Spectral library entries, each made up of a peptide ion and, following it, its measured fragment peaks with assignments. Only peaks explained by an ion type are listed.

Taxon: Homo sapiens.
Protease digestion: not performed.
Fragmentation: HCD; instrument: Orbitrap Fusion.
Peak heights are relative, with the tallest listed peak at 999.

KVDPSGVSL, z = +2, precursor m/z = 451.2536
84.081: 291 [immonium K-NH3];
86.096: 537 [immonium L/I];
132.102: 652 [y1];
185.092: 58 [internal PS];
201.124: 107 [y2-H2O];
219.134: 999 [y2];
242.114: 82 [internal PSG];
325.188: 58 [b3-H2O];
341.182: 142 [internal PSGV];
343.198: 238 [b3];
357.141: 56 [internal DPSG];
385.707: 136 [b8^2];
428.215: 74 [internal PSGVS];
440.251: 66 [b4];
442.247: 88 [parent-H2O^2];
559.310: 107 [y6];
584.305: 215 [b6];
655.378: 98 [a7];
683.373: 966 [b7];
752.394: 123 [b8-H2O];
770.404: 464 [b8]
Conf.: very high, 99%